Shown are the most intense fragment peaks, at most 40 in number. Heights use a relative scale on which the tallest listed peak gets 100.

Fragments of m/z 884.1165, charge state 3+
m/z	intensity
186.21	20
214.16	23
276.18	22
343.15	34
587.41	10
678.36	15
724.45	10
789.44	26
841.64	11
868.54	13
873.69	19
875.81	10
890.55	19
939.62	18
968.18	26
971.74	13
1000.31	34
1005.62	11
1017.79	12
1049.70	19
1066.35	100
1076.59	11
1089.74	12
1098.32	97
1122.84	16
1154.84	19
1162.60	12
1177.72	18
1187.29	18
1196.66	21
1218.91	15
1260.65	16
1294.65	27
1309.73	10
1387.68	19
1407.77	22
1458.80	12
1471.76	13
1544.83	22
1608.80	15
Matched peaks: 186.21 (a2) | 214.16 (b2) | 276.18 (y2) | 343.15 (b3) | 678.36 (y6) | 789.44 (b8-NH3) | 873.69 (y15 2+) | 890.55 (y8) | 971.74 (y17 2+) | 1000.31 (y18 2+) | 1005.62 (y9) | 1049.70 (y19 2+) | 1076.59 (y10) | 1098.32 (y20 2+) | 1154.84 (y21 2+) | 1162.60 (b11-NH3) | 1177.72 (y11) | 1309.73 (b12-NH3) | 1471.76 (y13) | 1608.80 (y14)
Top candidate: NVELPVGPVHHFM[Oxidation]TADLVTVSDTR
Confidence: almost certain, 99%
Modifications: oxidation on M13; Calculated mass: 2649.3221 Da; Bond coverage: 15 of 23; Precursor neutral mass: 2649.328 Da; Residues whose order the peaks leave open: N1-V2, P8-V9, F12-M13, L17-V18, T19-D22, T23-R24

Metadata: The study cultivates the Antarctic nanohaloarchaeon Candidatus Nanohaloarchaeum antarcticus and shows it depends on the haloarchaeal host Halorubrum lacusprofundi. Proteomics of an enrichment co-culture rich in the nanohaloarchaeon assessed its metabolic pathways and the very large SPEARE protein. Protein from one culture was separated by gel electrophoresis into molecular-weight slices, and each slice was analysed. Sample details: run type: fraction series; organism: Candidatus Nanohaloarchaeum antarcticus with Halorubrum lacusprofundi (enrichment co-culture); material: cells (whole cell protein extract); extract: SDS-PAGE gel slice, in-gel trypsin digest; fraction: gel slice below 52 kDa. Enzyme used for proteolysis: trypsin. The data come from Orbitrap Fusion Lumos. The fragment scans are low resolution (about ±0.5 m/z).